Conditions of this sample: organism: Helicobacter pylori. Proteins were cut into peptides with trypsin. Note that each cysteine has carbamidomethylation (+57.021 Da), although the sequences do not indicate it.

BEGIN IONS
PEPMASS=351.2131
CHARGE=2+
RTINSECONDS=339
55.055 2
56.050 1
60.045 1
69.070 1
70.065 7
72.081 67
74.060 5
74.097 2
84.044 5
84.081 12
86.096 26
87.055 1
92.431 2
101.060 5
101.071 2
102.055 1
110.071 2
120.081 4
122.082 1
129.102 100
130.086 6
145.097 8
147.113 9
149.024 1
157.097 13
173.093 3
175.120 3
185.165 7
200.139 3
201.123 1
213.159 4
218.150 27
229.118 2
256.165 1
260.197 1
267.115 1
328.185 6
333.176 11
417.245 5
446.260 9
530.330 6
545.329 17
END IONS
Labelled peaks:
mz,ion
147.113,y1
218.150,y2
333.176,y3
446.260,y4
545.329,y5
157.097,b2
256.165,b3
130.086,y1-17
200.139,y2-18
201.123,y2-17
129.102,a2
185.165,internal-VL-28
213.159,internal-VL
229.118,internal-LD
328.185,internal-VLD
72.081,imm. V
84.081,imm. K-17
86.096,imm. L/I
Call: GVVLDAK
Conf.: 99%
Competing matches: none close
Modifications: none | Elemental formula: C31H56N8O10 | Monoisotopic mass: 700.4119 Da | Precursor error: -0.4 ppm | Bonds covered: 5 of 6 | Observed mass: 700.412 Da | Residues the ladder does not order: G1-V2